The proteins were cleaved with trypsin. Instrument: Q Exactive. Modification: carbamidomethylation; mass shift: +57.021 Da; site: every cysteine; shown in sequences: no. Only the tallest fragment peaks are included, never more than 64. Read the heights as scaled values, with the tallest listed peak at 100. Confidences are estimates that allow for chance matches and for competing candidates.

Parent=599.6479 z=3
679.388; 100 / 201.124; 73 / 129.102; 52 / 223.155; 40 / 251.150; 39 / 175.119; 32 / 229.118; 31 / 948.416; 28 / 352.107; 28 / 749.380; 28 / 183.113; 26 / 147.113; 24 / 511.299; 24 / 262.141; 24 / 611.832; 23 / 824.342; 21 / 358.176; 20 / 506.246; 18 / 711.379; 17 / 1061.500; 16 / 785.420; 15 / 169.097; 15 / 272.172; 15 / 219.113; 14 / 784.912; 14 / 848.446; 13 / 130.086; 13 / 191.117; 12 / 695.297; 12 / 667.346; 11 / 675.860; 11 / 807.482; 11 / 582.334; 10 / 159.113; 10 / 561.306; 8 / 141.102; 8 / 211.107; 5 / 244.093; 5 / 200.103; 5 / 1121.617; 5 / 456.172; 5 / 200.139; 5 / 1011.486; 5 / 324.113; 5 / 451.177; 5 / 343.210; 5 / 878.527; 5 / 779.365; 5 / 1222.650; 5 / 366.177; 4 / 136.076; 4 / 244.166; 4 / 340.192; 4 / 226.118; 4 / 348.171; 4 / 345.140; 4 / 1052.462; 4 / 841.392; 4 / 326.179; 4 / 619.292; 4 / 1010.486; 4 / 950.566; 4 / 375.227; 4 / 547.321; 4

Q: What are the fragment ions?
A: y1 +R 175.119 | y3 +PA 343.210 | y5 +PA 511.299 | y6 +A 582.334 | y7 +P 679.388 | y8 +K 807.482 | y9 +A 878.527 | y12 +GDA 1121.617 | y12++ 561.306 | y13 +T 1222.650 | y13++ 611.832 | y14++ +Q 675.860 | y15++ +A 711.379 | y16++ +F 784.912 | b2 +EV 229.118 | y3-NH3 326.179 | y14-NH3++ 667.346 | b2-H2O 211.107 | b3-H2O 358.176 | a2 201.124 | int(PA-CO) 141.102 | int(PA) 169.097 | int(FA-CO) 191.117 | int(AQ) 200.103 | int(AK) 200.139 | int(FA) 219.113 | int(GDA) 244.093 | int(TGDA) 345.140 | y16++ iso1 785.420

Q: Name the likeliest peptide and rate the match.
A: EVFAQTGDAAKPAPAPAR (99%)